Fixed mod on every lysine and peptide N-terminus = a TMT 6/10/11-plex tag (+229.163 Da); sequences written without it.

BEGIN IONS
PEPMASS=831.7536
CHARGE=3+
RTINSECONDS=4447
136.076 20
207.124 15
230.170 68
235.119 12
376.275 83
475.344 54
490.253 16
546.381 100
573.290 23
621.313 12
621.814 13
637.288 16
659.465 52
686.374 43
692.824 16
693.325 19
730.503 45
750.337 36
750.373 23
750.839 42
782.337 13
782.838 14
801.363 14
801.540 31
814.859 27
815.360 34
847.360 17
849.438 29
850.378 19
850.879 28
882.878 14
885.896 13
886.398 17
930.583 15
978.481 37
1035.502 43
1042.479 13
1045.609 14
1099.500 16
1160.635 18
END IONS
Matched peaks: Y immonium = 136.076 | int(PH-CO) = 207.124 | whole tag = 230.170 | int(PH) = 235.119 | y1 = 376.275 | y2 = 475.344 | b2 = 490.253 | y3 = 546.381 | b3-CH4SO = 573.290 | b3 = 637.288 | y4 = 659.465 | b4-CH4SO = 686.374 | y5 = 730.503 | b4 = 750.373 | b11++ = 782.337 | b11++ 13C = 782.838 | y6 = 801.540 | b5-CH4SO = 849.438 | y7 = 930.583 | b6-CH4SO = 978.481 | b7-CH4SO = 1035.502 | b6 = 1042.479 | y8 = 1045.609 | b7 = 1099.500 | y9 = 1160.635
Possible peptides:
#1 MEM[Oxidation]LYEGPHDDEAAIAVK (confidence 0.95)
Chemical formula: C103[13C]8H175N23[15N]2O35S2 | Intensity explained: 72% | Species: Drosophila melanogaster

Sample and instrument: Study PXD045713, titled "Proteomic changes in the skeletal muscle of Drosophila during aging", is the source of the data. Organism(s): Drosophila melanogaster. The sample was digested using trypsin. Fragmentation by HCD; spectra measured on Orbitrap Fusion.